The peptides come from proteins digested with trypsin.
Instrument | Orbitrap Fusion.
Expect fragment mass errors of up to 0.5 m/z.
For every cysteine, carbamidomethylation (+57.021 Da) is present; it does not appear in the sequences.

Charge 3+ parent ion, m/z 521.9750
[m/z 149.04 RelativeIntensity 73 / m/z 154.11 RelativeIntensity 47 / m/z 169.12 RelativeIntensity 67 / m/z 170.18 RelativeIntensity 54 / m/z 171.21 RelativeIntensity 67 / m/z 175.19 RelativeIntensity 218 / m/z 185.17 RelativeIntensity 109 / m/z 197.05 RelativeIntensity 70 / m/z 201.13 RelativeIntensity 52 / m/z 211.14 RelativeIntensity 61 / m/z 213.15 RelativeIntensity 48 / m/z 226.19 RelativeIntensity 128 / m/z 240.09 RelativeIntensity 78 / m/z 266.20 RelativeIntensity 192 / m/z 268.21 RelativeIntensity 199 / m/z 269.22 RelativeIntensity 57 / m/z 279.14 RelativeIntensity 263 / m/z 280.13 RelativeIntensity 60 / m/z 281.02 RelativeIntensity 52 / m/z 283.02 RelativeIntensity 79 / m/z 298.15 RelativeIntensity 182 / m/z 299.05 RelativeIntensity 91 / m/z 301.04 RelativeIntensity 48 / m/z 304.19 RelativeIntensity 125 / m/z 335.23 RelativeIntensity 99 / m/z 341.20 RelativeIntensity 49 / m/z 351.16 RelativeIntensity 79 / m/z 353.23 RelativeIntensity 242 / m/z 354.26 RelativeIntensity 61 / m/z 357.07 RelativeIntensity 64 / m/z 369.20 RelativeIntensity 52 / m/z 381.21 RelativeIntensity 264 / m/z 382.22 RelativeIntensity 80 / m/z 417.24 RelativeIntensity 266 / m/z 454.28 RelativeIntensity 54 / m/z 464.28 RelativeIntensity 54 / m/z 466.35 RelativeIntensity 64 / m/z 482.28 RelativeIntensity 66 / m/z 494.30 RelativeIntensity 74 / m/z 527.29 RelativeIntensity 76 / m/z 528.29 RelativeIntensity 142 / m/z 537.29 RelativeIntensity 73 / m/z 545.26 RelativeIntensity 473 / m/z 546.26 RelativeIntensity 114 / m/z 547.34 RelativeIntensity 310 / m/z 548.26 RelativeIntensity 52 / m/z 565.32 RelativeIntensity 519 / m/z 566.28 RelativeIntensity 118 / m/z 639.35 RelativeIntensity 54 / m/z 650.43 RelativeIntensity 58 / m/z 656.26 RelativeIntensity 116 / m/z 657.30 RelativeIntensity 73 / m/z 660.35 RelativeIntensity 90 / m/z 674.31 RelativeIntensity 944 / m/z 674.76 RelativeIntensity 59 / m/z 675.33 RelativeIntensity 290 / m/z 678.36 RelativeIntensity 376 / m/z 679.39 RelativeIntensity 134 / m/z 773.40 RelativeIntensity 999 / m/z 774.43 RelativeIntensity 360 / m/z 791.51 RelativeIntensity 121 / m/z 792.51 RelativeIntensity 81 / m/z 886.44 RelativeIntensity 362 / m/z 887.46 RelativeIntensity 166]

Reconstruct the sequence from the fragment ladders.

The precursor at m/z 521.9750 with charge 3+ has a neutral mass of 1562.903 Da.

Here is the y series, read from the C-terminus and starting from water plus a proton (19.018):
y1 175.19: +156.17 = R
y2 304.19: +129.00 = E
y3 417.24: +113.05 = L/I
y4 545.26: +128.02 = K/Q
y5 674.31: +129.05 = E
y6 773.40: +99.09 = V
y7 886.44: +113.04 = L/I
Remaining mass between the last y ion and MH+: 677.47 = a gap, not read here

We read the b series from the N-terminus, starting from a proton (1.007):
b2 197.05: +196.04 = tentatively P + V, order unknown
b3 298.15: +101.10 = T
b ion 565.32: +267.17 = a gap, not read here
b ion 678.36: +113.04 = L/I
b ion 791.51: +113.15 = L/I

That gives (196.04 Da)T(267.17 Da)LLVE(K/Q)LER; these steps do not settle the rest. L stands for leucine or isoleucine, which have the same mass.

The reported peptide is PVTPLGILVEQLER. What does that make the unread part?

Gap 196.04 -> PV (196.121)
Gap 267.17 -> PLG (267.158)
The whole peptide comes to 1562.903 Da, against 1562.903 measured.

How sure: 0.99
Annotated peaks:
y6: 773.40
y5: 674.31
b6: 565.32
y4: 545.26
b7: 678.36
y7: 886.44
y6+i: 774.43
b6-H2O: 547.34
y3: 417.24
y1: 175.19
b3: 298.15
y7+i: 887.46
y4-NH3: 528.29
b7+i: 679.39
y2: 304.19
b8: 791.51
b6+i: 566.28
y5-H2O: 656.26
y4+i: 546.26
b7-H2O: 660.35
y4-H2O: 527.29
a6: 537.29
b2: 197.05
a2: 169.12
b6-H2O+i: 548.26